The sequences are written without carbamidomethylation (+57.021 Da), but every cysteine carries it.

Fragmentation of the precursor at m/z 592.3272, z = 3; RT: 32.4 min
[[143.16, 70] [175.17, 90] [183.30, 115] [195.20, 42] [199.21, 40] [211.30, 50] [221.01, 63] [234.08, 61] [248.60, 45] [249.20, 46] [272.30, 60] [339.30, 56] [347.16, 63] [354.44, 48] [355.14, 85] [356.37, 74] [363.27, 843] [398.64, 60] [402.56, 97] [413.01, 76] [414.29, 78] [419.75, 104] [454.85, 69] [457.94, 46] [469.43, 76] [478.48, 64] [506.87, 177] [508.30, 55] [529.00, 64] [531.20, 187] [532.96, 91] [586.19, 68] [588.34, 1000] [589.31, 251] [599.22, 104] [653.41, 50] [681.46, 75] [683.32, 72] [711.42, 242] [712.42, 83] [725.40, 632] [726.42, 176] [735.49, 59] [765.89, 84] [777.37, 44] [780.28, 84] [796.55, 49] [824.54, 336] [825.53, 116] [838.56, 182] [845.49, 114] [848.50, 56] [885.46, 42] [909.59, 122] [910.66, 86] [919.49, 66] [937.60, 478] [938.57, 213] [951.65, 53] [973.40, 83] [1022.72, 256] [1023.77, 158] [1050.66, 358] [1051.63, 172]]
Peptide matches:
- AADRPTVLLLHGGGQNR (confident)
Monoisotopic mass: 1773.9598 Da; Matched intensity: 68%; Bond coverage: 10 of 16; From protein: Hydrolase, alpha/beta fold family protein (MSMEG_5209, A0R2R7); Protein positions: 33-49; Precursor neutral mass: 1773.960 Da; Residues whose order the peaks leave open: P5-V7, G13-N16
Annotated peaks:
[[143.16, 70](b2) [175.17, 90](y1) [183.30, 115](?) [195.20, 42](?) [199.21, 40](?) [211.30, 50](?) [221.01, 63](?) [234.08, 61](?) [248.60, 45](?) [249.20, 46](?) [272.30, 60](?) [339.30, 56](?) [347.16, 63](?) [354.44, 48](?) [355.14, 85](?) [356.37, 74](?) [363.27, 843](y7 2+) [398.64, 60](?) [402.56, 97](?) [413.01, 76](b8 2+) [414.29, 78](b4) [419.75, 104](y8 2+) [454.85, 69](?) [457.94, 46](?) [469.43, 76](b9 2+) [478.48, 64](?) [506.87, 177](y14 3+) [508.30, 55](?) [529.00, 64](?) [531.20, 187](y5) [532.96, 91](y10 2+) [586.19, 68](?) [588.34, 1000](y6) [589.31, 251](y6 isotope) [599.22, 104](?) [653.41, 50](?) [681.46, 75](y13 2+) [683.32, 72](?) [711.42, 242](b7) [712.42, 83](b7 isotope) [725.40, 632](y7) [726.42, 176](y7 isotope) [735.49, 59](?) [765.89, 84](?) [777.37, 44](?) [780.28, 84](?) [796.55, 49](?) [824.54, 336](b8) [825.53, 116](b8 isotope) [838.56, 182](y8) [845.49, 114](?) [848.50, 56](?) [885.46, 42](?) [909.59, 122](?) [910.66, 86](?) [919.49, 66](?) [937.60, 478](b9) [938.57, 213](b9 isotope) [951.65, 53](y9) [973.40, 83](?) [1022.72, 256](?) [1023.77, 158](?) [1050.66, 358](b10) [1051.63, 172](b10 isotope)]

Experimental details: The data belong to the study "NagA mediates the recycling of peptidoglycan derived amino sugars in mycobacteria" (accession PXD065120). This sample is of Mycolicibacterium smegmatis origin. Cells grown in 7H9 to OD600 0.8, lysed by lysozyme, bead-beating and sonication; proteins run briefly on SDS-PAGE, in-gel trypsin digestion; nanoLC on Orbitrap Fusion, HCD, label-free. The sample: material: whole cells; medium: Middlebrook 7H9; time: mid-exponential phase (OD600 0.8); genotype: wild type. Proteins were cut into peptides with trypsin. Acquisition was done on Orbitrap Fusion. Fragments were measured at unit resolution, so match them within 0.5 m/z.